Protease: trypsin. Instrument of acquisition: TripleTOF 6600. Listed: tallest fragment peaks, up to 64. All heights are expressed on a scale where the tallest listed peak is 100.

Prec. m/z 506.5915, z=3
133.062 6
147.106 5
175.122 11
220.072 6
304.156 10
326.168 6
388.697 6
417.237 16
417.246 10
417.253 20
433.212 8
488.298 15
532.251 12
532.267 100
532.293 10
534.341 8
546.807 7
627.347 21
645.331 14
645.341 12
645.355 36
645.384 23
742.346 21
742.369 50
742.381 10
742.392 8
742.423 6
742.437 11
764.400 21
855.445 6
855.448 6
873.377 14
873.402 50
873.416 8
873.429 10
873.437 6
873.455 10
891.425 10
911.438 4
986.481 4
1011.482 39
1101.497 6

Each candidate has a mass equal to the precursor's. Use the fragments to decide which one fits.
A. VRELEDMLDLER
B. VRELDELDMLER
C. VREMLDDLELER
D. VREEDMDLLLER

Answer: A (VRELEDMLDLER). Compare the matched b and y ions: 11 for A, 6 for B, 3 for C and 3 for D.

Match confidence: near certain
Peak annotations: y1 = 175.12, y2 = 304.16, y3 = 417.25, y4 = 532.27, y5 = 645.36, y6 2+ = 388.70, y7 = 891.43, b5 = 627.35, b6 = 742.37, b7 = 873.42, b8 = 986.48